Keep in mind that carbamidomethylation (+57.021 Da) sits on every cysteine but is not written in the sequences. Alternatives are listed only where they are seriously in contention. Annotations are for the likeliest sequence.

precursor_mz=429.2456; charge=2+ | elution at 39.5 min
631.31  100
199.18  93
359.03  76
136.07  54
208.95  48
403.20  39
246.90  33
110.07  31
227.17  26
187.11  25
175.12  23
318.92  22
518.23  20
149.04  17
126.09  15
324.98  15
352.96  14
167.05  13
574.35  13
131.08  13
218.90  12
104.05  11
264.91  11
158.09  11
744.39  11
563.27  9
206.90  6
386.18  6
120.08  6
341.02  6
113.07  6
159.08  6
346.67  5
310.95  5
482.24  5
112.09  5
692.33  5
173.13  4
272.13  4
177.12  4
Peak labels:
631.31  y5
199.18  a2
403.20  y3
227.17  b2
175.12  y1
518.23  y4
158.09  y1-NH3
744.39  y6
386.18  y3-NH3
112.09  Imm-R-NH3
272.13  y2-NH3
Sequence: LILDNNR [0.99]
Theoretical neutral mass: 856.4767 Da
Precursor error: -0.0 ppm
Bond coverage: 5 of 6
Source protein: BMA-SYM-1 (Bma-sym-1, A0A0K0J7D6)
Taxon: Brugia malayi
Neutral mass: 856.477 Da
Residues the ladder does not order: none

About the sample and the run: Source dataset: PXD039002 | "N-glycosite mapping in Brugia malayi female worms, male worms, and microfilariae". Sampled organism(s): Brugia malayi. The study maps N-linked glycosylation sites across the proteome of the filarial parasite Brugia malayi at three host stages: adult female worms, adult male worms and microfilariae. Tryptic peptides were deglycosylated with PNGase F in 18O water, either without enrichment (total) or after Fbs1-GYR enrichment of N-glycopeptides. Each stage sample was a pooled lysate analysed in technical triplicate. The sample: material: whole worms; time: adult female; treatment: PNGase F deglycosylation in 18O water; extract: total tryptic peptides (no enrichment). Digestion protease: trypsin. These are HCD spectra acquired on Q Exactive.